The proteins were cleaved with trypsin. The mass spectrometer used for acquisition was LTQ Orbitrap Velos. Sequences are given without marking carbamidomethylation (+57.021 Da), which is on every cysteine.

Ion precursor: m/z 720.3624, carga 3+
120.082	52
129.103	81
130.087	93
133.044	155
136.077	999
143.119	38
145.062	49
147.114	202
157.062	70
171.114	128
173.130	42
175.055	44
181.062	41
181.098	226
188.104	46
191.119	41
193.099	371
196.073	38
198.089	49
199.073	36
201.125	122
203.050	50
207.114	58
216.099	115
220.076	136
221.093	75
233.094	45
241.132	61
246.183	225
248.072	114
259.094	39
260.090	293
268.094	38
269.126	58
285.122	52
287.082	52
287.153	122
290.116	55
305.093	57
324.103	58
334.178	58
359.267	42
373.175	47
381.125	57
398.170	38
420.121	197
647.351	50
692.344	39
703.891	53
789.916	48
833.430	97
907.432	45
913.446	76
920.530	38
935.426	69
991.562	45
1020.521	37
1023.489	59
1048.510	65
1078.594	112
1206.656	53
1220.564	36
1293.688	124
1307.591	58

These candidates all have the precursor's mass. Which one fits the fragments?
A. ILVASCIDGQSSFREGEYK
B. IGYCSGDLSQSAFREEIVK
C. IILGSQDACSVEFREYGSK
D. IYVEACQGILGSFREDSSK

It is B, IGYCSGDLSQSAFREEIVK.

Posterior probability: 99%
Peak identities: 120.082 is imm(F), 129.103 is y1-H2O+, 130.087 is y1-NH3+, 133.044 is imm(C(cam)), 136.077 is imm(Y), 143.119 is a2+, 145.062 is internal SG, 147.114 is y1+, 171.114 is b2+, 173.130 is internal LS-CO, 188.104 is internal SQ-CO, 193.099 is internal GY-CO, 198.089 is internal SQ-H2O, 201.125 is internal LS, 216.099 is internal SQ, 220.076 is internal CS-CO, 221.093 is internal GY, 246.183 is y2+, 248.072 is internal CS, 259.094 is internal EE, 260.090 is internal SGD, 287.082 is internal CSG-H2O, 305.093 is internal CSG, 324.103 is internal YC, 334.178 is b3+, 359.267 is y3+, 373.175 is internal SGDL, 381.125 is internal GYC, 420.121 is internal CSGD, 647.351 is y11++, 703.891 is y12++, 789.916 is y14++, 833.430 is y15++, 913.446 is y16++, 920.530 is y7+, 991.562 is y8+, 1023.489 is y18++, 1078.594 is y9+, 1206.656 is y10+, 1293.688 is y11+